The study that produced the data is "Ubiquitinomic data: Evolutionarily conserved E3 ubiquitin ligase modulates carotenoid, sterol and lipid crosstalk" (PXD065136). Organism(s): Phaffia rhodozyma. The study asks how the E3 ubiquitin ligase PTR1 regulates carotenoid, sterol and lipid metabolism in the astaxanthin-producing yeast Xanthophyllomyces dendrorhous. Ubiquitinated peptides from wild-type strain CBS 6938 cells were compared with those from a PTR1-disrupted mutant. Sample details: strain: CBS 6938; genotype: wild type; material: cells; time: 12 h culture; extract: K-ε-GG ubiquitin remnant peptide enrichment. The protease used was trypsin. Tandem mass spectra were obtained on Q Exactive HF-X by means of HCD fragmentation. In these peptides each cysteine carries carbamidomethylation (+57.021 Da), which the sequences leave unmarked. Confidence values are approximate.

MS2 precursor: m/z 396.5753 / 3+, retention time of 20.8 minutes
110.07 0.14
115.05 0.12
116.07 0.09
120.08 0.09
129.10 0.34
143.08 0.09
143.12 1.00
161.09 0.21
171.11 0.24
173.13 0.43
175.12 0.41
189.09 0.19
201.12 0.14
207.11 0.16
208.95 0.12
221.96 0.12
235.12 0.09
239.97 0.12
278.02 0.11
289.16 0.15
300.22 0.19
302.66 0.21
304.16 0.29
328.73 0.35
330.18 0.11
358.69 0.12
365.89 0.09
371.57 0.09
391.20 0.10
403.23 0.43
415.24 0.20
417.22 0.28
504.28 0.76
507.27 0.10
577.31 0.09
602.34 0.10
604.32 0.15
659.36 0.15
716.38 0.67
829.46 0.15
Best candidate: KLK(gg)SLTVER [probable]; else K(gg)LKSLTVER [unlikely]
Positional isomers that this scan does not fully resolve.
Mods: a diglycine remnant of ubiquitin on K3
Calculated mass: 1186.7034 Da
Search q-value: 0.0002
Protein match: Clathrin assembly protein AP180 and related proteins, contain ENTH domain (A0A0F7SL50)
Protein positions: 162-170
Ion assignments, assuming the first: y1 at 175.12, y2 at 304.16, y3 at 403.23, y4 at 504.28